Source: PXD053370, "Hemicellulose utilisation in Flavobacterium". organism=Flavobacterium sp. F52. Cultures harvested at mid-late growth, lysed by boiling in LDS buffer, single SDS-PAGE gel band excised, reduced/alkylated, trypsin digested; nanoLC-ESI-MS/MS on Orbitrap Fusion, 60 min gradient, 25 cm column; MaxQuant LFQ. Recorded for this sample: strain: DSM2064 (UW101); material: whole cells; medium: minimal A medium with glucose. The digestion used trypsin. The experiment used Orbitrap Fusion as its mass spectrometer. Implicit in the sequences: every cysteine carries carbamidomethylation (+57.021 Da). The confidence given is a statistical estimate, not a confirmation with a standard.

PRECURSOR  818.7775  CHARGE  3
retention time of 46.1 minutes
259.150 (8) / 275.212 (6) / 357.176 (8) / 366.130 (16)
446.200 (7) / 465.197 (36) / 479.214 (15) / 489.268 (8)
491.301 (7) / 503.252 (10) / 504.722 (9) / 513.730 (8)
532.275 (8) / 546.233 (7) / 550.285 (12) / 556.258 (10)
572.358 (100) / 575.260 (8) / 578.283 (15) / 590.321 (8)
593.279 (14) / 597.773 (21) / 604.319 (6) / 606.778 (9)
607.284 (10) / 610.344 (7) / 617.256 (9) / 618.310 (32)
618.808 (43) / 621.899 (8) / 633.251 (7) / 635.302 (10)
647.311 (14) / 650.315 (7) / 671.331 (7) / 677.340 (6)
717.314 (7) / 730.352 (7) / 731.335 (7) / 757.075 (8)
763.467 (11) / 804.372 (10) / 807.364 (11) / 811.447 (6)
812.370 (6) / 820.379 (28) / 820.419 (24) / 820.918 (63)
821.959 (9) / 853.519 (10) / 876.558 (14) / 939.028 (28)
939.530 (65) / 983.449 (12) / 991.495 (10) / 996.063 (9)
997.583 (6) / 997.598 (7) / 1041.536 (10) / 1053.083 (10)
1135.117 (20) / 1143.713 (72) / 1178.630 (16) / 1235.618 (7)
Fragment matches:
275.212: y2 +KK
763.467: y6
876.558: y7 +L
1143.713: y10 +PGI
572.358: y10^2
621.899: y11^2 +V
939.028: y17^2
1053.083: y19^2 +DI
465.197: b4
578.283: b5 +I
635.302: b6 +G
820.379: b8 +NA
983.449: b9 +Y
731.335: b7-H2O
550.285: a5
366.130: int SYD
479.214: int SYDI
489.268: int LLDF
Ranked matches:
1. VSYDIGNAYQTVPGILLDFLKK [very high]
Chemical formula: C115H180N26O33; Precursor mass error: -4.0 ppm; Intensity explained: 40%; Observed mass: 2453.311 Da